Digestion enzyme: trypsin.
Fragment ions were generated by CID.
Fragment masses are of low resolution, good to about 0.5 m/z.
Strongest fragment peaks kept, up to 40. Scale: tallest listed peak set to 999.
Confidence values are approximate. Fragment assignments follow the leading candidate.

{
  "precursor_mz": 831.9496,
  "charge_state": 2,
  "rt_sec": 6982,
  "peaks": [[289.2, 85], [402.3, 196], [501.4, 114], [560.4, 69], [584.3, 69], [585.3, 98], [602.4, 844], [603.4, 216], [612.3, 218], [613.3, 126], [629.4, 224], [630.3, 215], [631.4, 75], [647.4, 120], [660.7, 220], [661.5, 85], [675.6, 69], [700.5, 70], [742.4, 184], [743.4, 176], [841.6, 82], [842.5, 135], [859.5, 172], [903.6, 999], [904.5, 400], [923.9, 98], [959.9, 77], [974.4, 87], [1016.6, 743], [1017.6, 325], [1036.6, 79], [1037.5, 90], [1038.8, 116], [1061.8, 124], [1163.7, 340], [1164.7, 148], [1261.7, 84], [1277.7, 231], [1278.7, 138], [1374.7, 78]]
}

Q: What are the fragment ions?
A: y2 at 289.2 | y3 at 402.3 | y4 at 501.4 | y5 at 602.4 | y8 at 903.6 | y9 at 1016.6 | y10 at 1163.7 | y11 at 1277.7 | b6 at 647.4 | b8 at 859.5 | b12 at 1261.7 | b13 at 1374.7 | y5-H2O at 584.3 | y5-NH3 at 585.3 | y6-NH3 at 700.5 | b6-H2O at 629.4 | b7-H2O at 742.4 | b8-H2O at 841.6 | b8-NH3 at 842.5 | y5 iso1 at 603.4 | y8 iso1 at 904.5 | y9 iso1 at 1017.6 | y10 iso1 at 1164.7 | y11 iso1 at 1278.7

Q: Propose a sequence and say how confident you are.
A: SLGQNFLVSDTVINR
Conf.: 0.99

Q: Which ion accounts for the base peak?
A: The annotation at m/z 903.6 is y8, which stands for the last 8 residues (VSDTVINR), charge 1+.